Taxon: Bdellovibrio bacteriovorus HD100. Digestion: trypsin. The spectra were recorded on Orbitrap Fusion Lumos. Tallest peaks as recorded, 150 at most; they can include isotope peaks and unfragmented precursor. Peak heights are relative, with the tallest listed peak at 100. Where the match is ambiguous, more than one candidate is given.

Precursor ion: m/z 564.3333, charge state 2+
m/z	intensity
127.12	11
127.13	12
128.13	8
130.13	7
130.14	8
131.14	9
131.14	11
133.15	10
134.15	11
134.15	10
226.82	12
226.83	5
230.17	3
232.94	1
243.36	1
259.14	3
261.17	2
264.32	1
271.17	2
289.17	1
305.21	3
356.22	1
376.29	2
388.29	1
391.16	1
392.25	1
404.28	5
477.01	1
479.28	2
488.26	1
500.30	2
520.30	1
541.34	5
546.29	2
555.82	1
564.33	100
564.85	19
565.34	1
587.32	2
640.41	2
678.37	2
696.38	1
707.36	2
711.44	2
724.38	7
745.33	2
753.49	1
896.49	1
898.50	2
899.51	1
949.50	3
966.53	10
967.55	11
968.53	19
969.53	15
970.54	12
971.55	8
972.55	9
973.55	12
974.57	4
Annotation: 289.17 -> y2 +NR; 488.26 -> y5 +AAG; 587.32 -> y6 +V; 724.38 -> y7 +H; 404.28 -> b1 +[+304.2071]-V; 541.34 -> b2 +H; 640.41 -> b3 +V; 711.44 -> b4 +A; 356.22 -> b4^2; 707.36 -> y7-NH3; 376.29 -> a1; 555.82 -> precursor-NH3^2; 564.33 -> precursor^2; 305.21 -> intact tag; 127.12 -> reporter; 127.13 -> reporter; 128.13 -> reporter; 130.13 -> reporter; 130.14 -> reporter; 131.14 -> reporter; 131.14 -> reporter; 133.15 -> reporter; 134.15 -> reporter; 134.15 -> reporter
Plausible peptides: {"[+304.2071]-VHVAAGNR": "secure, 99%"}
Mods: a TMTpro tag on the N-terminus
Monoisotopic mass: 1126.6532 Da
Precursor mass error: -1.0 ppm
Bond coverage: 5 of 7
Source protein: Uncharacterized protein (Bd1160, Q6MNS7)
Protein positions: 321-328
Taxon: Bdellovibrio bacteriovorus
Observed mass: 1126.652 Da
Order not shown by the fragments: A5-G6, N7-R8